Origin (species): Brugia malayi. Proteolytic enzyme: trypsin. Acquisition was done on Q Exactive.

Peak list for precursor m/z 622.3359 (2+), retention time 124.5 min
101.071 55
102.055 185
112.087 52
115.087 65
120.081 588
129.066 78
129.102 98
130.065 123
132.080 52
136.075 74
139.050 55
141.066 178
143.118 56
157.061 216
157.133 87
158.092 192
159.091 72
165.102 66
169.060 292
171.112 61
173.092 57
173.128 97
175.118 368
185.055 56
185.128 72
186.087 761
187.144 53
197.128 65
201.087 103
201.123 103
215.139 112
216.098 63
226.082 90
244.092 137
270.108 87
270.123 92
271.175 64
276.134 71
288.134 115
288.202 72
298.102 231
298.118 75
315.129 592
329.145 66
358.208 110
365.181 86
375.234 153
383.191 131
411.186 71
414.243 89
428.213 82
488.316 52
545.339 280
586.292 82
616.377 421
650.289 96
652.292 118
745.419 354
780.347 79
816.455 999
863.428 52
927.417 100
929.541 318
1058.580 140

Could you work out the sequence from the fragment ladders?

The 2+ precursor at m/z 622.3359 corresponds to a neutral mass of 1242.657 Da.

y ladder from the C-terminus, baseline water + proton = 19.018:
y1 175.118: +156.100 = R
y2 288.202: +113.084 = L/I
y3 375.234: +87.032 = S
y4 488.316: +113.082 = L/I
y5 545.339: +57.023 = G
y6 616.377: +71.038 = A
y7 745.419: +129.042 = E
y8 816.455: +71.036 = A
y9 929.541: +113.086 = L/I
y10 1058.580: +129.039 = E
Taking the last y ion from MH+ leaves 185.08 = a gap consistent with A + N, or G + Q

b ladder, read from the N-terminal end, beginning with a proton (1.007):
b2 186.087: +185.080 = a gap consistent with A + N, or G + Q
b3 315.129: +129.042 = E
b4 428.213: +113.084 = L/I

These steps get as far as (185.080 Da)ELAEAGLSLR, leaving the gaps open. Read L as L or I.

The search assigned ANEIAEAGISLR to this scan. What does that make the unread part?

- AN: calculated 185.080, observed 185.080
Peptide mass: 1242.657 Da (calculated).

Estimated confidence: 99%
Fragment annotation:
- AG-CO internal, 101.071
- imm E, 102.055
- imm R-NH3, 112.087
- AG internal, 129.066
- GI-CO internal, 143.118
- IA-CO internal, 157.133
- a2, 158.092
- b2-NH3, 169.060
- GI internal, 171.112
- AE-CO internal, 173.092
- IS-CO internal, 173.128
- y1, 175.118
- IA internal, 185.128
- b2, 186.087
- AE internal, 201.087
- IS internal, 201.123
- NE-CO internal, 216.098
- NE-H2O internal, 226.082
- NE internal, 244.092
- y2-NH3, 271.175
- y2, 288.202
- b3-NH3, 298.102
- b3, 315.129
- AEAG internal, 329.145
- y3-NH3, 358.208
- y3, 375.234
- b4-NH3, 411.186
- b4, 428.213
- y4, 488.316
- y5, 545.339
- y6, 616.377
- y7, 745.419
- y8, 816.455
- y9, 929.541
- y10, 1058.580